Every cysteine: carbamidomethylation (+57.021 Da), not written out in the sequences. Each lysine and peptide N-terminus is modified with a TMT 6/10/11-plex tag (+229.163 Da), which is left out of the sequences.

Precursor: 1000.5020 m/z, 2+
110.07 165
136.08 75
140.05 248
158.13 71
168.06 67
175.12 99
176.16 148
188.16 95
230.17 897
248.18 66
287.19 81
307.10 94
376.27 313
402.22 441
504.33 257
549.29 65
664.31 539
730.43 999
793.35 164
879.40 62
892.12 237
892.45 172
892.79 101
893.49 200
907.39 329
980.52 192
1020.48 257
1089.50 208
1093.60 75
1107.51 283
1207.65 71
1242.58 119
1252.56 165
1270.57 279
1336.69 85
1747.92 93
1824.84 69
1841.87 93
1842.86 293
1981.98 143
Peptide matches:
  GDFDENLSYPEQK | secure, 99%
Mods: only the fixed ones
Mass error: -2.3 ppm
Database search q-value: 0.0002
Observed mass: 1998.989 Da
Residues whose order the peaks leave open: P10-E11
Fragment matches:
y4	730.43
whole tag	230.17
b4	664.31
b2	402.22
b6	907.39
y1	376.27
b8	1107.51
b9	1270.57
b7	1020.48
y2	504.33
b8-H2O	1089.50
y5	893.49
y6	980.52
b9-H2O	1252.56
b5	793.35
a9	1242.58
y9	1336.69
b1	287.19
y7	1093.60
immonium Y	136.08
y8	1207.65
b3	549.29
a6	879.40

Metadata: The sample was prepared from Nematostella vectensis. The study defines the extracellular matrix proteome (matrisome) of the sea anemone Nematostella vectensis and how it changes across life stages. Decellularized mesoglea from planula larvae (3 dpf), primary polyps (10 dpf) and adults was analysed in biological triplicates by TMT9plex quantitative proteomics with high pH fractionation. Recorded for this sample: material: decellularized mesoglea (extracellular matrix). The peptides result from digestion with trypsin. The instrument in this experiment was Q Exactive.